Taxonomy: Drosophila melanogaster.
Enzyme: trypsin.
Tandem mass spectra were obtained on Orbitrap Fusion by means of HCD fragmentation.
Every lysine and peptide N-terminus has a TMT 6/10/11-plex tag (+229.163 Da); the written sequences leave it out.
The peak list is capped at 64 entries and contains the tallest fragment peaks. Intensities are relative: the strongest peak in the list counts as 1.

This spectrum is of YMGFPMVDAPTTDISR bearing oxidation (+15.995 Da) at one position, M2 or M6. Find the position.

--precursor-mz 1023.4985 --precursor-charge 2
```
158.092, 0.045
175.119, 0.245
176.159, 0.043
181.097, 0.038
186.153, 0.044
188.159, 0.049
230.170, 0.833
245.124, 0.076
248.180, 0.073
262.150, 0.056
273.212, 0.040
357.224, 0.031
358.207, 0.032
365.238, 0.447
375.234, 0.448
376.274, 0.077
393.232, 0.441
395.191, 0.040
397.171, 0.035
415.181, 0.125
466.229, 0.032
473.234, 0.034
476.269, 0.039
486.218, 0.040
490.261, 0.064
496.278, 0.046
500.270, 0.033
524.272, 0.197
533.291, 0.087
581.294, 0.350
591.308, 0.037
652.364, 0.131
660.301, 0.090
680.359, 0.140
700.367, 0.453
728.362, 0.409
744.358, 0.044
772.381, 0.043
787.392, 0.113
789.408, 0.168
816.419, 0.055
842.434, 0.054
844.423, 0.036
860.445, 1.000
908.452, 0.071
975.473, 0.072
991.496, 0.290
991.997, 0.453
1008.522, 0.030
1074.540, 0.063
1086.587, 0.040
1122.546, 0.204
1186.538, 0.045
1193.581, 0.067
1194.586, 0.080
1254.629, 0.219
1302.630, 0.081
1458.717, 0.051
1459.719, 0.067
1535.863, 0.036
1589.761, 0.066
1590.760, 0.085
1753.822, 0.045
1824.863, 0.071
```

The site is M6, that is, YMGFPM(+15.99)VDAPTTDISR. ion(s): b2 at 524.272, b3 at 581.294 and b4 at 728.362 | fits: M6 | does not fit: M2.

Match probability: 99%
Labelled peaks:
158.092: y1-NH3
175.119: y1
230.170: tag ion
245.124: y2-NH3
262.150: y2
357.224: y3-H2O
358.207: y3-NH3
365.238: a1
375.234: y3
393.232: b1
415.181: int PTTD
473.234: y4-NH3
490.261: y4
496.278: a2
524.272: b2
581.294: b3
591.308: y5
700.367: a4
728.362: b4
772.381: y7-NH3
789.408: y7
842.434: y8-H2O
860.445: y8
908.452: b6-CH4SO
975.473: y9
991.496: parent-CH4SO++
991.997: parent-CH4SO++ isotope
1074.540: y10
1122.546: b8-CH4SO
1186.538: b8
1193.581: b9-CH4SO
1194.586: b9-CH4SO isotope
1254.629: y12-CH4SO
1458.717: y14-CH4SO
1459.719: y14-CH4SO isotope
1589.761: y15-CH4SO
1590.760: y15-CH4SO isotope